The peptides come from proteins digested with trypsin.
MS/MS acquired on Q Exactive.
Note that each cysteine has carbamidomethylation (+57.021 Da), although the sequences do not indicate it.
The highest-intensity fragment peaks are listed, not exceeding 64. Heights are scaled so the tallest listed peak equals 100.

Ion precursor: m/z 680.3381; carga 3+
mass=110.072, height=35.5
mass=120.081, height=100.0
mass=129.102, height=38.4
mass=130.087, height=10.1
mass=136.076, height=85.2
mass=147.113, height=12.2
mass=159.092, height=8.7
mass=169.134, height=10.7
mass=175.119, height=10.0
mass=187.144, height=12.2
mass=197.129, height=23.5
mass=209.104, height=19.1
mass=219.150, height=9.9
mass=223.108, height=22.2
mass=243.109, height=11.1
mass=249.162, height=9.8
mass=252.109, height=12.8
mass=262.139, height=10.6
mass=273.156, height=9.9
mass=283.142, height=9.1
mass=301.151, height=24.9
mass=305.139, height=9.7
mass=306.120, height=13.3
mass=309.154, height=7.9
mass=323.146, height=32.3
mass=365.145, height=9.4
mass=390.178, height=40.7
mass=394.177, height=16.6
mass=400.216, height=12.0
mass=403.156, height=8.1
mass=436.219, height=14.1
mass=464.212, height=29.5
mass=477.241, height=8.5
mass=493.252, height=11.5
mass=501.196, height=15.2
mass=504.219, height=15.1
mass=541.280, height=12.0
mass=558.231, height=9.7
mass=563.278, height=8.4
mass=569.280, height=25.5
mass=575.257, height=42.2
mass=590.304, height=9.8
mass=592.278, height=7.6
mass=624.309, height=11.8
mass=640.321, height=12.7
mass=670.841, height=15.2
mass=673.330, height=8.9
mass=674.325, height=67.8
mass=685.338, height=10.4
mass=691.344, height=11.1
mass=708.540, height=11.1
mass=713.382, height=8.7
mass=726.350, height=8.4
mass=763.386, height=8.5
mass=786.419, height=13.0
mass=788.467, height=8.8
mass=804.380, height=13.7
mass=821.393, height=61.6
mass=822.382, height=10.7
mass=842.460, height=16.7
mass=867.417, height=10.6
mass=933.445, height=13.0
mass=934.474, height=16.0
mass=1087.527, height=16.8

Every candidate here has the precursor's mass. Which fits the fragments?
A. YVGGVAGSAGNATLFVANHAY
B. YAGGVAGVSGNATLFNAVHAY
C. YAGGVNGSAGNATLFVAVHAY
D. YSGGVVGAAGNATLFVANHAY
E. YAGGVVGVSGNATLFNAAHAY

YSGGVVGAAGNATLFVANHAY, labeled D. The number of matched b and y ions is 8 for A, 5 for B, 1 for C, 11 for D and 1 for E.

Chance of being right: 0.99
Annotation: immonium F = 120.081; immonium Y = 136.076; y6 = 674.325; y7 = 821.393; y5 = 575.257; y3 = 390.178; immonium H = 110.072; int ANH = 323.146; b5 = 464.212; int SGGV = 301.151; a2 = 223.108; int HA = 209.104; b13-H2O = 1087.527; y8 = 934.474; y4 = 504.219; a5 = 436.219; y7-NH3 = 804.380; b11 = 933.445; int NH = 252.109; int NATL = 400.216; int AGN = 243.109; b8 = 691.344; y5-NH3 = 558.231; b4 = 365.145; b8-H2O = 673.330; b6 = 563.278